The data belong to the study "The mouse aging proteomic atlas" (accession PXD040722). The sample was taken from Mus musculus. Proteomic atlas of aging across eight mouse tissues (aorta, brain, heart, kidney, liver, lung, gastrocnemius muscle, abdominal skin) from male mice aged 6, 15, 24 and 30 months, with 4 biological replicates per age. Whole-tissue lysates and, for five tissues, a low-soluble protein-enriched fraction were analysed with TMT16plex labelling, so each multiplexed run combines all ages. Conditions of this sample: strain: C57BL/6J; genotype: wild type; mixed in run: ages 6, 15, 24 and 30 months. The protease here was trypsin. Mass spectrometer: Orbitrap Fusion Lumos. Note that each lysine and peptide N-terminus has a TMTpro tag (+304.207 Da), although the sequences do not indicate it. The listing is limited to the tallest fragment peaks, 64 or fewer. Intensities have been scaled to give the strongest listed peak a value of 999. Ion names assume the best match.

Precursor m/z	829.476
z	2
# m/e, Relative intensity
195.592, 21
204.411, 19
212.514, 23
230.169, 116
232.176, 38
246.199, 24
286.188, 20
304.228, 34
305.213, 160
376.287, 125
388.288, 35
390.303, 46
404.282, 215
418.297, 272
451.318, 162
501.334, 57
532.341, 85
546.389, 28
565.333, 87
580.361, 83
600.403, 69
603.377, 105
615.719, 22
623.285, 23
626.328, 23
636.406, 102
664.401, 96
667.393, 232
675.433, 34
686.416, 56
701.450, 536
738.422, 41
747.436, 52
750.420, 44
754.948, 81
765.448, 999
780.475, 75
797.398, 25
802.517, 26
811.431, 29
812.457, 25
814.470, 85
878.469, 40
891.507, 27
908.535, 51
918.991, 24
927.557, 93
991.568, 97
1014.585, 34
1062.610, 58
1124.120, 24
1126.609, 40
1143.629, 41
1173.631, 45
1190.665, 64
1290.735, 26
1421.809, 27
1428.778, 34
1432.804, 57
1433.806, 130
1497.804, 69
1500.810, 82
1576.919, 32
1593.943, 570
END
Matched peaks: {"305.213": "tag ion", "376.287": "a1+", "404.282": "b1+", "451.318": "y1+", "532.341": "b2+", "580.361": "y2+", "603.377": "b3+", "667.393": "y3+", "686.416": "b4-CH4SO+", "780.475": "y4+", "814.470": "b5-CH4SO+", "878.469": "b5+", "891.507": "y5-NH3+", "908.535": "y5+", "927.557": "b6-CH4SO+", "991.568": "y6-CH4SO+", "1014.585": "b7-CH4SO+", "1062.610": "y7-CH4SO+", "1126.609": "y7+", "1143.629": "b8-CH4SO+", "1190.665": "y8-CH4SO+"}
Likeliest peptide: VQAM[+15.9949]QISEK
Confidence: almost certain, 99%
Theoretical neutral mass: 1656.9366 Da; Share of listed intensity explained: 32%; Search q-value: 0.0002; Protein match: Protein CDV3 (Cdv3, Q4VAA2); Position in protein: 125-133